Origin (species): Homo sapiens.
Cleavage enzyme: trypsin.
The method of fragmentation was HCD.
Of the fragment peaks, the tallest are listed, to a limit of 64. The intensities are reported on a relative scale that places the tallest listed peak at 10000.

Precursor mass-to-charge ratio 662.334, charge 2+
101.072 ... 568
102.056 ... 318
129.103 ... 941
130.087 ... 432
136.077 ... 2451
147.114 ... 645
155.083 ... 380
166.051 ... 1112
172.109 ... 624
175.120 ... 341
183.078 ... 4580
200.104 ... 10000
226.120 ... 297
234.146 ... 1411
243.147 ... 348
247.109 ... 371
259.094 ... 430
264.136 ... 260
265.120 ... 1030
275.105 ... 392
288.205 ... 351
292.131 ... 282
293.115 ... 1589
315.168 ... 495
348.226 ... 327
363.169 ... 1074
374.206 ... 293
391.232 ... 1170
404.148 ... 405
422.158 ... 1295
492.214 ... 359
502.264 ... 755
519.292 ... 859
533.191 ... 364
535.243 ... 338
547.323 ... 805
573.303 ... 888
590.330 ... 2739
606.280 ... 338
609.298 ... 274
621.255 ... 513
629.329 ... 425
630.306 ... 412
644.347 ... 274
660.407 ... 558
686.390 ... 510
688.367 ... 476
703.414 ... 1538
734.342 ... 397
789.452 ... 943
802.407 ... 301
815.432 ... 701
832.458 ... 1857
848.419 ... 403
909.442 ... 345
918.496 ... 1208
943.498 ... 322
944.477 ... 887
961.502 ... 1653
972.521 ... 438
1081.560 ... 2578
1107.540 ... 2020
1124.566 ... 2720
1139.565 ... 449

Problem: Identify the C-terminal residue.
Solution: Lysine (K)

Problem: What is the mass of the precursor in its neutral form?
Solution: M = (m/z − 1.00728) × 2 = 1322.653 Da.

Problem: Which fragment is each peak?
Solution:
- y(1) +K, 147.11
- y(2) +S, 234.15
- y(4) +Q(+0.98)R, 519.29
- y(5) +A, 590.33
- y(6) +I, 703.41
- y(7) +E, 832.46
- y(8) +E, 961.50
- y(9) +Y, 1124.57
- b(2) +AQ, 200.10
- b(3) +Y, 363.17
- b(4) +E, 492.21
- b(5) +E, 621.26
- b(6) +I, 734.34
- y(1)-H2O, 129.10
- y(1)-NH3, 130.09
- y(4)-NH3, 502.26
- y(5)-NH3, 573.30
- y(6)-NH3, 686.39
- y(7)-NH3, 815.43
- y(8)-H2O, 943.50
- y(8)-NH3, 944.48
- y(9)-NH3, 1107.54
- b(2)-NH3, 183.08
- a(2), 172.11
- int EE, 259.09
- int QY-CO, 264.14
- int YE-CO, 265.12
- int YE-H2O, 275.11
- int QY, 292.13
- int YE, 293.12
- int YEE-H2O, 404.15
- int YEE, 422.16
- int YEEI, 535.24
- Q immonium, 101.07
- E immonium, 102.06
- Y immonium, 136.08

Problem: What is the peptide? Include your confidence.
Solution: AQYEEIAQ(+0.98)RSK
Certainty: 0.85
Next best: AQYEEIAQR(+0.98)SK (0.15)

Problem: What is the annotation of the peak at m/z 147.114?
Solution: At m/z 147.114: y(1), corresponding to the last residue (K), charge 1+.